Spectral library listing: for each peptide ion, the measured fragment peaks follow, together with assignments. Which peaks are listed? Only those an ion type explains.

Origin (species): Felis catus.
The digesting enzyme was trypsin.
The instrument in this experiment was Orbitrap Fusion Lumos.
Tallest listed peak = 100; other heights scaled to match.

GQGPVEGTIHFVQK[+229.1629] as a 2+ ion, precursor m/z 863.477
186.087 -- 10.73 <b_2>
230.170 -- 28.75 <tag ion>
243.107 -- 12.55 <b_3>
340.161 -- 12.78 <b_4>
376.275 -- 28.26 <y_1>
383.193 -- 11.42 <GPVE internal>
504.333 -- 44.50 <y_2>
579.846 -- 27.62 <y_8++>
603.402 -- 71.09 <y_3>
750.469 -- 93.86 <y_4>
770.936 -- 20.00 <y_12++>
887.529 -- 100.00 <y_5>
1000.612 -- 20.92 <y_6>
1101.659 -- 14.16 <y_7>
1158.680 -- 39.05 <y_8>
1287.721 -- 19.93 <y_9>
P(correct): 99%

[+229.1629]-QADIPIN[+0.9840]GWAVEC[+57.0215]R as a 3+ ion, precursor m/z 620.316
159.091 -- 24.68 <Imm-W>
175.118 -- 7.65 <y_1>
230.169 -- 40.93 <tag ion>
318.122 -- 5.90 <y_2-NH3>
326.170 -- 9.32 <DIP internal>
335.148 -- 12.82 <y_2>
358.227 -- 4.63 <b_1>
359.133 -- 3.26 <N[+0.9840]GW internal>
383.191 -- 2.72 <PIN[+0.9840]G internal>
429.264 -- 5.78 <b_2>
464.191 -- 10.65 <y_3>
544.291 -- 100.00 <b_3>
563.258 -- 15.56 <y_4>
629.378 -- 5.00 <a_4>
634.295 -- 32.93 <y_5>
657.374 -- 70.78 <b_4>
754.426 -- 3.91 <b_5>
820.372 -- 5.68 <y_6>
867.511 -- 4.60 <b_6>
877.395 -- 22.96 <y_7>
975.401 -- 3.01 <y_8-NH3>
982.540 -- 3.35 <b_7>
992.420 -- 30.18 <y_8>
1039.557 -- 9.75 <b_8>
1105.504 -- 5.24 <y_9>
P(correct): 99%

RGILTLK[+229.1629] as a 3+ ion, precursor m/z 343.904
112.087 -- 1.02 <Imm-R-NH3>
197.103 -- 4.59 <b_2-NH3>
214.129 -- 3.73 <b_2>
230.169 -- 100.00 <tag ion>
299.218 -- 18.76 <a_3>
327.213 -- 16.61 <b_3>
376.274 -- 38.31 <y_1>
412.301 -- 17.26 <a_4>
440.297 -- 9.00 <b_4>
489.358 -- 11.41 <y_2>
513.349 -- 4.79 <a_5>
523.333 -- 7.55 <b_5-H2O>
541.344 -- 2.43 <b_5>
590.405 -- 1.69 <y_3>
P(correct): 98%

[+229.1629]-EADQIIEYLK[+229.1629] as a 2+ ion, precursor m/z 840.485
136.075 -- 10.68 <Imm-Y>
230.169 -- 100.00 <tag ion>
331.217 -- 15.21 <a_1>
359.212 -- 28.98 <b_1>
376.275 -- 84.72 <y_1>
489.359 -- 20.91 <y_2>
545.275 -- 79.83 <b_3>
645.338 -- 13.42 <a_4>
652.422 -- 28.78 <y_3>
673.333 -- 51.95 <b_4>
758.424 -- 18.93 <a_5>
781.463 -- 31.30 <y_4>
786.416 -- 50.20 <b_5>
894.547 -- 30.96 <y_5>
899.499 -- 22.86 <b_6>
1007.627 -- 13.07 <y_6>
1028.542 -- 36.84 <b_7>
1135.688 -- 20.45 <y_7>
1191.608 -- 20.95 <b_8>
1321.744 -- 13.02 <y_9>
P(correct): 99%